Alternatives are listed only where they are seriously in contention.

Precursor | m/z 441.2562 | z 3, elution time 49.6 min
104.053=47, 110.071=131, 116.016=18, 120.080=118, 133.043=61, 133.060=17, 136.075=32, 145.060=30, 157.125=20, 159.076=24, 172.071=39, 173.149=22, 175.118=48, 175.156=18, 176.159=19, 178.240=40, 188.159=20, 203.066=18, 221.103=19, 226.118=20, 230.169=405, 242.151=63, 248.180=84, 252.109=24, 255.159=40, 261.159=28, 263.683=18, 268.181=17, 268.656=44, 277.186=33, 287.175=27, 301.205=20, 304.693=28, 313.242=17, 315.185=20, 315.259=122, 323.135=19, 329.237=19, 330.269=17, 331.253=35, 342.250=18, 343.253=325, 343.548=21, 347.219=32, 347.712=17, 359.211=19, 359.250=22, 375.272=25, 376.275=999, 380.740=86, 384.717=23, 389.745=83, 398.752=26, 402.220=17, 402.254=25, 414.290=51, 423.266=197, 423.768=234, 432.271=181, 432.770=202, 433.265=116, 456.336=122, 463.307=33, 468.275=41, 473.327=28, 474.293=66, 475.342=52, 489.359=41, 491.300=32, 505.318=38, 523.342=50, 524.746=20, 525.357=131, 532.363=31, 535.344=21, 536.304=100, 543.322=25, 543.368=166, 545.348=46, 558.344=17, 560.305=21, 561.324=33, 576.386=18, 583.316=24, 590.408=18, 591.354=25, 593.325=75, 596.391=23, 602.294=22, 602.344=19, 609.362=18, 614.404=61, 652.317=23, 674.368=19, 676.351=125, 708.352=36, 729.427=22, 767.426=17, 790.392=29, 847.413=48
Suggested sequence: (+229.16)-LMSDNGVK(+229.16), probability 99%
Mods: a TMT 6/10/11-plex tag on the N-terminus and a TMT 6/10/11-plex tag on K8
Chemical formula: C51[13C]8H102N12[15N]2O17S
Calculated monoisotopic mass: 1320.7477 Da
Precursor error: -0.7 ppm
Intensity explained: 37%
Bond coverage: 7 of 7
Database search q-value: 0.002
Observed mass: 1320.747 Da
Peak assignments:
- 376.275: y1
- 475.342: y2
- 532.363: y3
- 343.253: b1
- 474.293: b2
- 561.324: b3
- 676.351: b4
- 790.392: b5
- 847.413: b6
- 359.250: y1-NH3
- 315.259: a1
- 104.053: Imm-M
- 230.169: cleaved tag

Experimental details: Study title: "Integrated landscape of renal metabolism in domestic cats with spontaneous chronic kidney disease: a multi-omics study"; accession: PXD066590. The sample was sourced from Felis catus. Experimental condition: material: kidney cortex. The proteins had been digested by trypsin. For these measurements the instrument was Orbitrap Fusion Lumos.